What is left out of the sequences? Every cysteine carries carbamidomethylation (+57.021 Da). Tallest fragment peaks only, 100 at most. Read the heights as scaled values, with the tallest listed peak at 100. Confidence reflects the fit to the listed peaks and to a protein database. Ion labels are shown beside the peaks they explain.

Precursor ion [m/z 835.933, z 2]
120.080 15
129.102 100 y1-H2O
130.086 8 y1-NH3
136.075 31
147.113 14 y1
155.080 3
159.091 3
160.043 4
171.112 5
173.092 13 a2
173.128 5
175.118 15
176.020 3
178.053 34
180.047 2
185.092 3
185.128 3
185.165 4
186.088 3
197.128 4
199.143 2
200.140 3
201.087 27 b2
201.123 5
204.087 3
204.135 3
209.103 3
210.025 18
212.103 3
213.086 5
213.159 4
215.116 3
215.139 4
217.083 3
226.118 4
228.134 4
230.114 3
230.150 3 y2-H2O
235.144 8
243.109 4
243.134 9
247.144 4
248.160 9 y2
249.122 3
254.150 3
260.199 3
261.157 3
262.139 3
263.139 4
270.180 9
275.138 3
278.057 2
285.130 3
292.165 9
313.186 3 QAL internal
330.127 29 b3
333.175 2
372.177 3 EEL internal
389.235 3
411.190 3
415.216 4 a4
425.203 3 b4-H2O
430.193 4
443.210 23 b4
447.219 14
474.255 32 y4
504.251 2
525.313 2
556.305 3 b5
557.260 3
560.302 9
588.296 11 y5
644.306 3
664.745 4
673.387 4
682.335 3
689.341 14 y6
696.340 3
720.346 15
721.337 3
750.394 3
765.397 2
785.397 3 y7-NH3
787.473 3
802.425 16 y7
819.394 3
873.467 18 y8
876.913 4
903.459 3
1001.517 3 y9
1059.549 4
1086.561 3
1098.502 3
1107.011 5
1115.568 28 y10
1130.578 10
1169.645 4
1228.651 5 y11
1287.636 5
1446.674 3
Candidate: AEELINQALTNPETK
Assignment confidence: 0.99
Runners-up: none in contention
Mods: none
Intensity explained: 48%

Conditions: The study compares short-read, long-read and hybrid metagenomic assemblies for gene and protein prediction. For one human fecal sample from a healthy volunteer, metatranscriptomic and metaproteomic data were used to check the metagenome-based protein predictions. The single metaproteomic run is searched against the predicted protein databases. Conditions of this sample: organism: human gut metagenome; material: feces; clinical group: healthy; extract: protein fraction from sequential DNA/RNA/protein extraction, in-gel tryptic digest. The digesting enzyme was trypsin. Which instrument? Q Exactive HF.